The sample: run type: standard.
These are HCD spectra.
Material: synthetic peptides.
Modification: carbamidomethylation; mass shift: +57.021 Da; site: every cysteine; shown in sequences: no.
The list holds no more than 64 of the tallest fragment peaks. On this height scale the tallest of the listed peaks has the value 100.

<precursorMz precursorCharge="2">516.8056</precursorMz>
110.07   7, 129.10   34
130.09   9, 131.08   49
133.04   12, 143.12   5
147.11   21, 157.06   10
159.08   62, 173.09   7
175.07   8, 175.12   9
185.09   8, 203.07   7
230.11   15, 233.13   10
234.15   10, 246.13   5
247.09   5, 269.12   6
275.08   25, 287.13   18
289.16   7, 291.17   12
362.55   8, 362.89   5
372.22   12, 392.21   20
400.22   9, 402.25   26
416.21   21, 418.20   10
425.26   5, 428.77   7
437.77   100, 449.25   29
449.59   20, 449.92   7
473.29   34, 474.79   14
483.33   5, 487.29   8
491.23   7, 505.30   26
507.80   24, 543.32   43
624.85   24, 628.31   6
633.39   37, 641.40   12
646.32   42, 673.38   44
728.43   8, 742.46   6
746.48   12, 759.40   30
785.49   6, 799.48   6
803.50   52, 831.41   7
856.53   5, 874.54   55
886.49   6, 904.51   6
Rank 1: SAAGLKITGSK
Reliability: secure, 99%
Lower-ranked matches: none in contention
Monoisotopic mass: 1031.5975 Da
Mass error: -0.8 ppm
Explained intensity: 59%
Fragment ions: {"129.10": "y1-18", "130.09": "y1-17", "131.08": "a2", "147.11": "y1", "159.08": "b2", "230.11": "b3", "234.15": "y2", "269.12": "b4-18", "287.13": "b4", "291.17": "y3", "372.22": "a5", "392.21": "y4", "400.22": "b5", "402.25": "y8^2", "428.77": "y9-18^2", "437.77": "y9^2", "473.29": "y10^2", "487.29": "y5-18", "505.30": "y5", "507.80": "p-18^2", "633.39": "y6", "641.40": "b7", "746.48": "y7", "785.49": "y8-18", "799.48": "b9", "803.50": "y8", "856.53": "y9-18", "874.54": "y9", "886.49": "b10"}